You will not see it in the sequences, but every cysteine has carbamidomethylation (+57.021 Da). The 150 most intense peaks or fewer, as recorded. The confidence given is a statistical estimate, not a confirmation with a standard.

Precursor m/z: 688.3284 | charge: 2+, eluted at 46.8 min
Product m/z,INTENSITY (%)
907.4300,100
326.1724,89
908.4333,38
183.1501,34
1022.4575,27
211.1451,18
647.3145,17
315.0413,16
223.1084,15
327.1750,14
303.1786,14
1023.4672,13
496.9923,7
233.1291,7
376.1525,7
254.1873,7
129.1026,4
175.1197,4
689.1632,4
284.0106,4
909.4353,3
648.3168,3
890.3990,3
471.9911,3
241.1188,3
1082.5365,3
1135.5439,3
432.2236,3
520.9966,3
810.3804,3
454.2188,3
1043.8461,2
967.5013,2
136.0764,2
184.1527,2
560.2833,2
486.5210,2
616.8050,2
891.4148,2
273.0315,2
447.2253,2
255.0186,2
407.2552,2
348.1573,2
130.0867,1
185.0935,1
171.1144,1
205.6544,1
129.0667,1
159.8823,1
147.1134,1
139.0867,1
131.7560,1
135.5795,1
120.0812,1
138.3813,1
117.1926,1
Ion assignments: {"136.0764": "immonium Y", "175.1197": "y1", "183.1501": "int. PL-CO", "184.1527": "int. PL-CO isotope", "211.1451": "int. PL", "223.1084": "b2-H2O", "241.1188": "b2", "303.1786": "y2", "326.1724": "int. PLD", "327.1750": "int. PLD isotope", "348.1573": "int. PYS", "376.1525": "int. DPY", "432.2236": "y3", "454.2188": "y7++", "560.2833": "y4", "616.8050": "y10++", "647.3145": "y5", "648.3168": "y5 isotope", "810.3804": "y6", "890.3990": "y7-NH3", "907.4300": "y7", "908.4333": "y7 isotope", "909.4353": "y7 2nd isotope", "1022.4575": "y8", "1023.4672": "y8 isotope", "1135.5439": "y9"}
Candidate sequences:
- (+42.01)-TPLDPYSQEQR, high, 99%
Modifications: acetylation on the N-terminus | Error: +0.5 ppm | Matched intensity: 83% | Protein's organism: Homo sapiens | Neutral mass: 1374.642 Da

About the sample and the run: In terms of species, the sample is from Homo sapiens. The protease used was trypsin. Fragmented using HCD.